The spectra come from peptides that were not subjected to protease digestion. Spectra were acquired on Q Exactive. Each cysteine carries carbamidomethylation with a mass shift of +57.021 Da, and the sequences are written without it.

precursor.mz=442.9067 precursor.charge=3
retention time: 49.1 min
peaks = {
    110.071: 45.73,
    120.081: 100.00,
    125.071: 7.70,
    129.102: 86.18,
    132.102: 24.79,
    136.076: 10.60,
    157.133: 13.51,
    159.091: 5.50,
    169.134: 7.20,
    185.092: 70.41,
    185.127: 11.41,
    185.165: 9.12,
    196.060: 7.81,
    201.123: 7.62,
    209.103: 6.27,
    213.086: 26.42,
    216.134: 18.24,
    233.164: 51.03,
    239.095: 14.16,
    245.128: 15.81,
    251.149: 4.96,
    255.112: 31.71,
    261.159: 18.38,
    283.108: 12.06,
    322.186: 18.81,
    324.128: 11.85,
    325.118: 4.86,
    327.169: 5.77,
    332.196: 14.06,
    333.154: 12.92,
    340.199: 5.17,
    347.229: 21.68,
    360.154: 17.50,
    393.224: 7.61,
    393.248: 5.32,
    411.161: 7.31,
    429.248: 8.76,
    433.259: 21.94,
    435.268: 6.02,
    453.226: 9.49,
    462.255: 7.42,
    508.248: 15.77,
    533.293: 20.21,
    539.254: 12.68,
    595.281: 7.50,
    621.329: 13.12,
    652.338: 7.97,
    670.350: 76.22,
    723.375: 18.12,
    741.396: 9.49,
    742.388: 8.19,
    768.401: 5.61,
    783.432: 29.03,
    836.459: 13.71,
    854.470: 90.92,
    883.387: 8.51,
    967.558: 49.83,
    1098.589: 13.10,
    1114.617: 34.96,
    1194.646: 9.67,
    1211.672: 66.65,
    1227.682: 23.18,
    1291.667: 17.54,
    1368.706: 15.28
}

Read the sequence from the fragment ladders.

Charge 3+ and m/z 442.9067 put the neutral mass of the precursor at 1325.698 Da.

Take water plus a proton (19.018) as the start and read the y series from the C-terminus:
y1 132.102: +113.084 = L/I
y3 347.229: +215.127 = a gap that could be K + S
y4 462.255: +115.026 = D
y5 533.293: +71.038 = A
y6 670.350: +137.057 = H
y7 783.432: +113.082 = L/I
y8 854.470: +71.038 = A
y9 967.558: +113.088 = L/I
y10 1114.617: +147.059 = F
y11 1211.672: +97.055 = P
Taking the last y ion from MH+ leaves 115.03 = D

b series, N-terminal end first, starting from the mass of a proton (1.007):
b2 213.086: +212.079 = a gap that could be D + P
b3 360.154: +147.068 = F

Result: DPFLALHAD[gap 215.127]L, incomplete where a mass is shown. L stands for leucine or isoleucine, which have the same mass.

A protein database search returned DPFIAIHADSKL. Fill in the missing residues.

Gap 215.127 -> SK (215.127)
The peptide's calculated mass is 1325.698 Da.

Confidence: confident, 99%
Fragment matches: 110.07 Imm-H, 120.08 Imm-F, 132.10 y(1)+, 157.13 IA-CO internal, 185.09 a(2)+, 185.13 IA internal, 209.10 HA internal, 213.09 b(2)+, 216.13 SK internal, 233.16 FI-CO internal, 245.13 PF internal, 251.15 IH internal, 261.16 FI internal, 322.19 AIH internal, 324.13 HAD internal, 327.17 y(6)-NH3++, 332.20 FIA internal, 347.23 y(3)+, 360.15 b(3)+, 393.22 AIHA internal, 411.16 HADS internal, 429.25 PFIA internal, 435.27 IAIH internal, 462.26 y(4)+, 533.29 y(5)+, 652.34 y(6)-H2O+, 670.35 y(6)+, 783.43 y(7)+, 836.46 y(8)-H2O+, 854.47 y(8)+, 967.56 y(9)+, 1114.62 y(10)+, 1194.65 y(11)-NH3+, 1211.67 y(11)+